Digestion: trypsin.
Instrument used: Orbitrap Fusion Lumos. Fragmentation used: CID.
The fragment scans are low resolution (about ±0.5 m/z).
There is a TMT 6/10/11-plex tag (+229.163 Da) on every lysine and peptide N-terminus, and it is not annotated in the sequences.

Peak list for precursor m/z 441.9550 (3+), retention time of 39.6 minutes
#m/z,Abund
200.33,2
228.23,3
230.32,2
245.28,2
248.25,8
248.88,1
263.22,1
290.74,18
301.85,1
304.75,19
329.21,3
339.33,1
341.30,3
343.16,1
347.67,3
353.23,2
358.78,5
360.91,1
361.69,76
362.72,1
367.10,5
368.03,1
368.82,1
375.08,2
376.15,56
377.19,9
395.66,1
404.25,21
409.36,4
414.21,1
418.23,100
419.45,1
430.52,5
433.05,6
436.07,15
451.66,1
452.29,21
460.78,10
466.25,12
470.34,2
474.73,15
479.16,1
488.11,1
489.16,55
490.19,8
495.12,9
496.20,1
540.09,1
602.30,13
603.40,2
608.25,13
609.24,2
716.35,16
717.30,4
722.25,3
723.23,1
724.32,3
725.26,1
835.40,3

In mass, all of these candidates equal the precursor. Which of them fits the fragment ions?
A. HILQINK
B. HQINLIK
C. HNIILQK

HQINLIK (B). Matched b and y ion counts: 10 for A, 18 for B and 4 for C.

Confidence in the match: 0.99
Peak identities: [(376.15, "y1"), (489.16, "y2"), (602.30, "y3"), (716.35, "y4"), (358.78, "y4^2"), (367.10, "b1"), (495.12, "b2"), (248.25, "b2^2"), (608.25, "b3"), (304.75, "b3^2"), (722.25, "b4"), (361.69, "b4^2"), (835.40, "b5"), (418.23, "b5^2"), (474.73, "b6^2"), (466.25, "b6-NH3^2 or b6-H2O^2"), (436.07, "precursor-H2O^3"), (368.03, "b1 M+1"), (377.19, "y1 M+1"), (490.19, "y2 M+1"), (496.20, "b2 M+1"), (603.40, "y3 M+1"), (609.24, "b3 M+1"), (717.30, "y4 M+1"), (723.23, "b4 M+1")]